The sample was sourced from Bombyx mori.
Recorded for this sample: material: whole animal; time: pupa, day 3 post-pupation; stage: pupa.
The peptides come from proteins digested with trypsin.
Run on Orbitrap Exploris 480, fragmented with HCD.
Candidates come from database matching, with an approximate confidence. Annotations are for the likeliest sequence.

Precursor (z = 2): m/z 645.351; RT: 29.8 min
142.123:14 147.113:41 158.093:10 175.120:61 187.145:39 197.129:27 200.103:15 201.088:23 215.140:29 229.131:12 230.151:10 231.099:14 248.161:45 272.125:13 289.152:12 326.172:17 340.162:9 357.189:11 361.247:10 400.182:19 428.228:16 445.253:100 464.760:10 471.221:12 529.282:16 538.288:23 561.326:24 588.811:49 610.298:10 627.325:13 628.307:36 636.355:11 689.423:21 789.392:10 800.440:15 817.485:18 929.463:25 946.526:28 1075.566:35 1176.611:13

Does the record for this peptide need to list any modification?
No, none to report.

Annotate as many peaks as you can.
y1 +K 147.113
y2 +T 248.161
y3 +I 361.247
y5 +AE 561.326
y6 +K 689.423
y7 +Q 817.485
y8 +E 946.526
y9 +E 1075.566
y9^2 538.288
y10 +T 1176.611
y10^2 588.811
b2 +LT 215.140
b8 929.463
y2-H2O 230.151
y8-H2O^2 464.760
y9-H2O^2 529.282
b2-H2O 197.129
b3-H2O 326.172
a2 187.145
AE internal 201.088
TE internal 231.099

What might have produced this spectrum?
LTEEQKAEITK (99%)

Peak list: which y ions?
y1, y2, y3, y5, y6, y7, y8, y9 and y10.